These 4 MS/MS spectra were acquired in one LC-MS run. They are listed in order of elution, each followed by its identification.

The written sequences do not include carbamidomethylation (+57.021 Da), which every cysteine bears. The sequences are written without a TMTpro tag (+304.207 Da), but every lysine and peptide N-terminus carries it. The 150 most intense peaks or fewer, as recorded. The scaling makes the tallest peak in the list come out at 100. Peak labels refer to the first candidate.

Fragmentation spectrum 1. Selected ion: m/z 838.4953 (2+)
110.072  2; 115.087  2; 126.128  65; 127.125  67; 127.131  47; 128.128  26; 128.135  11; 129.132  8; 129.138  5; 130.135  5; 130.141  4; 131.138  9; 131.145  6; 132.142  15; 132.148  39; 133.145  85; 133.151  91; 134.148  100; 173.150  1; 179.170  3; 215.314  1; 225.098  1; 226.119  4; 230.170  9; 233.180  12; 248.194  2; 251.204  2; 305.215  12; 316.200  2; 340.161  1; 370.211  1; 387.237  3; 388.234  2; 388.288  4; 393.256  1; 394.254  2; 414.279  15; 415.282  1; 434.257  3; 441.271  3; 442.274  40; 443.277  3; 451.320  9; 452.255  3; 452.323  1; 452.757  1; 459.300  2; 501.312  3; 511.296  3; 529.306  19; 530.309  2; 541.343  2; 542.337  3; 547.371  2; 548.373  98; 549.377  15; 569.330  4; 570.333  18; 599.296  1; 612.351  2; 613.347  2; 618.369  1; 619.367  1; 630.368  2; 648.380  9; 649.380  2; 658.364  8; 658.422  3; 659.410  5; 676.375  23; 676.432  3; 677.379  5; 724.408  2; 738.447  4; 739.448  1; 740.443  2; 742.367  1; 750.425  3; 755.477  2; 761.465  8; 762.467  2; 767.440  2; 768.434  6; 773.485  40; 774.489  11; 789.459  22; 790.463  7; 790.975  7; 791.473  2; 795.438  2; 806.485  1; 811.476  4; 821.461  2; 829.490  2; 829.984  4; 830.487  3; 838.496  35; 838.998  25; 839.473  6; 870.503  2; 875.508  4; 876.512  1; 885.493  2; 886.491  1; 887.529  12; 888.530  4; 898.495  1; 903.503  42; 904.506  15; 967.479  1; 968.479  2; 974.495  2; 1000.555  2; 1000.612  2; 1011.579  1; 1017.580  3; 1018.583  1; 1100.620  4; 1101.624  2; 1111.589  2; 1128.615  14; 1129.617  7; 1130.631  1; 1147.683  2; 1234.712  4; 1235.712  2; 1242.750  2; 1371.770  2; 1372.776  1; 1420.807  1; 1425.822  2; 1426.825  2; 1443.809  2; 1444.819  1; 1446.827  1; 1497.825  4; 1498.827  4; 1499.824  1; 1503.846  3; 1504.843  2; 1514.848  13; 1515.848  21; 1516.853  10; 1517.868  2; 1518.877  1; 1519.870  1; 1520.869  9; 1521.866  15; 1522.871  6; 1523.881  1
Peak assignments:
y1+	451.320
y2+	548.373
y3+	676.432
y4+	773.485
y5+	887.529
y6+	1000.612
y7+	1147.683
y8+	1234.712
b1+	442.274
b2+	529.306
b3+	676.375
b4+	789.459
b5+	903.503
b5++	452.255
b6+	1000.555
b7+	1128.615
y3-H2O+	658.422
y3-NH3+	659.410
y4-H2O+	755.477
y5-NH3+	870.503
b2-H2O+	511.296
b3-H2O+	658.364
b5-H2O+	885.493
b7-NH3+	1111.589
a1+	414.279
a2+	501.312
a3+	648.380
a4+	761.465
a5+	875.508
a7+	1100.620
prec-H2O++	829.490
prec-NH3++	829.984
prec++	838.496
internal PQ	226.119
internal NPQ	340.161
imm. H	110.072
tag ion	305.215
reporter	126.128
reporter	127.125
reporter	127.131
reporter	128.128
reporter	128.135
reporter	129.132
reporter	129.138
reporter	130.135
reporter	130.141
reporter	131.138
reporter	131.145
reporter	132.142
reporter	132.148
reporter	133.145
reporter	133.151
reporter	134.148
a1+ M+1	415.282
b1+ M+1	443.277
y1+ M+1	452.323
b5++ M+1	452.757
b2+ M+1	530.309
y2+ M+1	549.377
a3+ M+1	649.380
b3+ M+1	677.379
a4+ M+1	762.467
y4+ M+1	774.489
b4+ M+1	790.463
b4+ M+2	791.473
prec-NH3++ M+1	830.487
prec++ M+1	838.998
a5+ M+1	876.512
b5-H2O+ M+1	886.491
y5+ M+1	888.530
b5+ M+1	904.506
a7+ M+1	1101.624
b7+ M+1	1129.617
y8+ M+1	1235.712
Assignment: HSFINPQPK - almost certain

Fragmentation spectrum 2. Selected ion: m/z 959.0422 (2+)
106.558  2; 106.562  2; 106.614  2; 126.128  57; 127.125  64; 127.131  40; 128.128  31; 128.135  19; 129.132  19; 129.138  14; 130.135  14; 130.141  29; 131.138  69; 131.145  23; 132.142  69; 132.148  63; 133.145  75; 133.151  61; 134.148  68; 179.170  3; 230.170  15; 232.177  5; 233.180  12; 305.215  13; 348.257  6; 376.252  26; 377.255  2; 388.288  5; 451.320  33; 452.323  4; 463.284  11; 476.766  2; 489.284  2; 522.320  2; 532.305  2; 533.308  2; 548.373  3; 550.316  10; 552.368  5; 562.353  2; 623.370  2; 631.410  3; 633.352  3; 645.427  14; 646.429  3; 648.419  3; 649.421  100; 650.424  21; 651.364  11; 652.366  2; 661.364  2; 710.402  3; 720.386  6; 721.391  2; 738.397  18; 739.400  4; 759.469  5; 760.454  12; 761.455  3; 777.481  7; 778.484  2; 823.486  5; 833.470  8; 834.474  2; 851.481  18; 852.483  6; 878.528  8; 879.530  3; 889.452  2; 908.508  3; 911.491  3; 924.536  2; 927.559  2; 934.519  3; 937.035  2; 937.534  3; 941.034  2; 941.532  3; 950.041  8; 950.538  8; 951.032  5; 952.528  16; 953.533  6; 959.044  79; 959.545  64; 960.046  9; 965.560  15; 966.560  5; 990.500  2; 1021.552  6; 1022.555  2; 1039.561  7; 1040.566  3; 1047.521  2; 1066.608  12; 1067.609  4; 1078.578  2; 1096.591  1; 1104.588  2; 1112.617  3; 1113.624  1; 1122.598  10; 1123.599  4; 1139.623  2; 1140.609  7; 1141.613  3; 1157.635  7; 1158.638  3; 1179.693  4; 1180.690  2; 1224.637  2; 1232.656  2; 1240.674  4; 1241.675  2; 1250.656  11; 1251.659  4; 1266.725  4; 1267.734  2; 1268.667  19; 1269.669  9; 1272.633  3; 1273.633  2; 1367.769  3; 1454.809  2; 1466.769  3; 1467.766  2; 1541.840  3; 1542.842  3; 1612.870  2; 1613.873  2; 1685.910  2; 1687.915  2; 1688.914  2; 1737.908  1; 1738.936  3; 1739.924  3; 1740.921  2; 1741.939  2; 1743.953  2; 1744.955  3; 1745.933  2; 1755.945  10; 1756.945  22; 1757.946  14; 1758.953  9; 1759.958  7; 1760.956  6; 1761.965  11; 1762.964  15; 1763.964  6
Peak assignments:
y1+	451.320
y2+	552.368
y3+	649.421
y4+	777.481
y5+	878.528
y6+	965.560
y7+	1066.608
y8+	1179.693
y9+	1266.725
y10+	1367.769
y11+	1454.809
y12+	1541.840
b1+	376.252
b2+	463.284
b3+	550.316
b4+	651.364
b5+	738.397
b6+	851.481
b7+	952.528
b8+	1039.561
b9+	1140.609
b10+	1268.667
b12+	1466.769
y3-H2O+	631.410
y4-H2O+	759.469
y4-NH3+	760.454
b3-H2O+	532.305
b4-H2O+	633.352
b5-H2O+	720.386
b6-H2O+	833.470
b7-H2O+	934.519
b8-H2O+	1021.552
b9-H2O+	1122.598
b10-H2O+	1250.656
a1+	348.257
a3+	522.320
a4+	623.370
a5+	710.402
a6+	823.486
a7+	924.536
a9+	1112.617
a10+	1240.674
prec-H2O++	950.041
prec++	959.044
tag ion	305.215
reporter	126.128
reporter	127.125
reporter	127.131
reporter	128.128
reporter	128.135
reporter	129.132
reporter	129.138
reporter	130.135
reporter	130.141
reporter	131.138
reporter	131.145
reporter	132.142
reporter	132.148
reporter	133.145
reporter	133.151
reporter	134.148
b1+ M+1	377.255
y1+ M+1	452.323
y3+ M+1	650.424
b4+ M+1	652.366
b5-H2O+ M+1	721.391
b5+ M+1	739.400
y4-NH3+ M+1	761.455
y4+ M+1	778.484
b6-H2O+ M+1	834.474
b6+ M+1	852.483
y5+ M+1	879.530
prec-H2O++ M+1	950.538
prec-H2O++ M+2	951.032
b7+ M+1	953.533
prec++ M+1	959.545
prec++ M+2	960.046
y6+ M+1	966.560
b8-H2O+ M+1	1022.555
b8+ M+1	1040.566
y7+ M+1	1067.609
a9+ M+1	1113.624
b9-H2O+ M+1	1123.599
b9+ M+1	1141.613
y8+ M+1	1180.690
a10+ M+1	1241.675
b10-H2O+ M+1	1251.659
y9+ M+1	1267.734
b10+ M+1	1269.669
b12+ M+1	1467.766
y12+ M+1	1542.842
Assignment: ASSTSLTSTQPTK - almost certain

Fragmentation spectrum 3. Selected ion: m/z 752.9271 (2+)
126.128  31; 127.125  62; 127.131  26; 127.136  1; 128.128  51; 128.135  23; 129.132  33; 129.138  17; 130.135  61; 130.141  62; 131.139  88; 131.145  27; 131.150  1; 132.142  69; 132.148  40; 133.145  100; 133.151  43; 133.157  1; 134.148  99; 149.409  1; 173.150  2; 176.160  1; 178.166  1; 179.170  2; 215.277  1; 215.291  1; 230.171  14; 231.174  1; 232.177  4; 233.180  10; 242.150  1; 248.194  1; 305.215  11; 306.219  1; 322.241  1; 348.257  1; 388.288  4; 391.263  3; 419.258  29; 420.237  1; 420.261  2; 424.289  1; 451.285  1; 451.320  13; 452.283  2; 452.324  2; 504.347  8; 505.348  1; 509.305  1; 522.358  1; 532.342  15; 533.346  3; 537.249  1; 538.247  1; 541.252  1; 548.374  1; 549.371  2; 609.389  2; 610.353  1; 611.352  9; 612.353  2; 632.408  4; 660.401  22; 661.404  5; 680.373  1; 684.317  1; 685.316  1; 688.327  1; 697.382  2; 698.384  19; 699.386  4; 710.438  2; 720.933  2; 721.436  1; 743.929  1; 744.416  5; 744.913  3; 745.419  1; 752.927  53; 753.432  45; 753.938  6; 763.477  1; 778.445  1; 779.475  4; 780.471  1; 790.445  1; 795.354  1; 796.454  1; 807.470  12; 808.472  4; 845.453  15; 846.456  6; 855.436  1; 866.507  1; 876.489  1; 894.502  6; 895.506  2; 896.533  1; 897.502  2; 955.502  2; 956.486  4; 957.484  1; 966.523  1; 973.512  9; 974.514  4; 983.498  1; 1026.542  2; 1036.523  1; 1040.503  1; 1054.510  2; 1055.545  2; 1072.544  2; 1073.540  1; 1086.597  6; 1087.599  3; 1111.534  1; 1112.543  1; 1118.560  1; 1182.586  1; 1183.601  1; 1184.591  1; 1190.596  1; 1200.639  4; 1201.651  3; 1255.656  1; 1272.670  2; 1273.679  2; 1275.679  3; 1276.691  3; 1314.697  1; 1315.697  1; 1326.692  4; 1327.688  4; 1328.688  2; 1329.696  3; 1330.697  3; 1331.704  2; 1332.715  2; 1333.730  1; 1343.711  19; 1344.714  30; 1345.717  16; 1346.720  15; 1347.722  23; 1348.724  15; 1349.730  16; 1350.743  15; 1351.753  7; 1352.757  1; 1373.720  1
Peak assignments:
y1+	451.320
y2+	611.352
y3+	698.384
y4+	845.453
y5+	973.512
y6+	1086.597
b1+	419.258
b2+	532.342
b3+	660.401
b4+	807.470
b5+	894.502
y3-H2O+	680.373
y5-H2O+	955.502
y5-NH3+	956.486
b4-NH3+	790.445
b5-H2O+	876.489
b6-H2O+	1036.523
a1+	391.263
a2+	504.347
a3+	632.408
a4+	779.475
a5+	866.507
prec-H2O++	743.929
prec-NH3++	744.416
prec++	752.927
internal IQ	242.150
tag ion	305.215
reporter	126.128
reporter	127.125
reporter	127.131
reporter	127.136
reporter	128.128
reporter	128.135
reporter	129.132
reporter	129.138
reporter	130.135
reporter	130.141
reporter	131.139
reporter	131.145
reporter	131.150
reporter	132.142
reporter	132.148
reporter	133.145
reporter	133.151
reporter	133.157
reporter	134.148
tag ion M+1	306.219
b1+ M+1	420.261
y1+ M+1	452.324
a2+ M+1	505.348
b2+ M+1	533.346
y2+ M+1	612.353
b3+ M+1	661.404
y3+ M+1	699.386
prec-NH3++ M+1	744.913
prec-NH3++ M+2	745.419
prec++ M+1	753.432
prec++ M+2	753.938
b4+ M+1	808.472
y4+ M+1	846.456
b5+ M+1	895.506
y5-NH3+ M+1	957.484
y5+ M+1	974.514
y6+ M+1	1087.599
Assignment: NIQFSCK - almost certain

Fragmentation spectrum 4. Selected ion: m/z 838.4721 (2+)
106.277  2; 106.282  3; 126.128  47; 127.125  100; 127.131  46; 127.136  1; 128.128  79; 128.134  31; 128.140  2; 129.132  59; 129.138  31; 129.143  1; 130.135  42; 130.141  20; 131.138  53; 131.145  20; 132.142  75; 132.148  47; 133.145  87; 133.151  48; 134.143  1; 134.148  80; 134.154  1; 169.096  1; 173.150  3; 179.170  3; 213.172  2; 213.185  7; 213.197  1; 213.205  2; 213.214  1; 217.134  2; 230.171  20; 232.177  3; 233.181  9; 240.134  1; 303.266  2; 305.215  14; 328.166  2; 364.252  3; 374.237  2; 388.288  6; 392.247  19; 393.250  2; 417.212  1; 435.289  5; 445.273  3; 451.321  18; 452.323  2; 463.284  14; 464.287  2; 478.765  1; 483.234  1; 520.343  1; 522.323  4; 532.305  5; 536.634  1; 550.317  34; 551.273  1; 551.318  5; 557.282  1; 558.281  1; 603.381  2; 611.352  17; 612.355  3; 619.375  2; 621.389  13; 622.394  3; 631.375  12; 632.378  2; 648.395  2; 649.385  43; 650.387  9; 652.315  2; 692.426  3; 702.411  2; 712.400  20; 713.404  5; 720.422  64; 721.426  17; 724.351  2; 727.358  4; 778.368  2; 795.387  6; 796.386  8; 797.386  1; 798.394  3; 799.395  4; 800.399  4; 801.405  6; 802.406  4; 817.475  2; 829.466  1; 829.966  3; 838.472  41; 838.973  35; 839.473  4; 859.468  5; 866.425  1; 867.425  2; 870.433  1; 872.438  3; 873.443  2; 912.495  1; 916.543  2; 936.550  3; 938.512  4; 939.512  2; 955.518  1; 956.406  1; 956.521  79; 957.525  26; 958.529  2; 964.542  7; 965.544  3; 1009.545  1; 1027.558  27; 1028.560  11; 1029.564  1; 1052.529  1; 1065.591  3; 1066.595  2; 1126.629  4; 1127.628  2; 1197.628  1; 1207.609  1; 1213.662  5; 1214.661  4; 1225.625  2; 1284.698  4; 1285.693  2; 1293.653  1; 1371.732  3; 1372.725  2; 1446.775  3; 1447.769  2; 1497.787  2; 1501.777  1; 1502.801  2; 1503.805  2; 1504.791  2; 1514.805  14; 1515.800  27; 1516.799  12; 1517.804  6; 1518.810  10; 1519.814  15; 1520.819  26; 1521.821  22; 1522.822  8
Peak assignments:
y1+	451.321
y2+	611.352
y3+	712.400
y4+	859.468
y5+	956.521
y5++	478.765
y6+	1027.558
y7+	1126.629
y8+	1213.662
y9+	1284.698
b1+	392.247
b2+	463.284
b3+	550.317
b4+	649.385
b5+	720.422
b6+	817.475
b7+	964.542
b8+	1065.591
b9+	1225.625
y5-H2O+	938.512
y6-H2O+	1009.545
b2-H2O+	445.273
b3-H2O+	532.305
b4-H2O+	631.375
b5-H2O+	702.411
b9-H2O+	1207.609
a1+	364.252
a2+	435.289
a3+	522.323
a4+	621.389
a5+	692.426
a7+	936.550
a9+	1197.628
prec-H2O++	829.466
prec-NH3++	829.966
prec++	838.472
internal AP	169.096
internal APFT	417.212
tag ion	305.215
reporter	126.128
reporter	127.125
reporter	127.131
reporter	127.136
reporter	128.128
reporter	128.134
reporter	128.140
reporter	129.132
reporter	129.138
reporter	129.143
reporter	130.135
reporter	130.141
reporter	131.138
reporter	131.145
reporter	132.142
reporter	132.148
reporter	133.145
reporter	133.151
reporter	134.143
reporter	134.148
reporter	134.154
b1+ M+1	393.250
y1+ M+1	452.323
b2+ M+1	464.287
b3+ M+1	551.318
y2+ M+1	612.355
a4+ M+1	622.394
b4-H2O+ M+1	632.378
b4+ M+1	650.387
y3+ M+1	713.404
b5+ M+1	721.426
prec++ M+1	838.973
prec++ M+2	839.473
y5-H2O+ M+1	939.512
y5+ M+1	957.525
y5+ M+2	958.529
b7+ M+1	965.544
y6+ M+1	1028.560
y6+ M+2	1029.564
b8+ M+1	1066.595
y7+ M+1	1127.628
y8+ M+1	1214.661
y9+ M+1	1285.693
Assignment: SASVAPFTCK - almost certain

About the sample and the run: Biological source: Homo sapiens. Cells heated 3 min at 8 temperatures (41–63 °C), freeze-thaw lysis, soluble fraction digested with Lys-C/trypsin, TMTpro 16-plex labeled (two cell lines per set), HiRIEF fractionation (pI 3-10), nanoLC C18 on Q Exactive HF, DDA top5 HCD. Sample details: material: cells; health: childhood B cell precursor acute lymphoblastic leukemia; extract: soluble protein after heat treatment; fraction: 57. Digested with trypsin. Peptides were fragmented with HCD and the spectra were recorded on Q Exactive HF.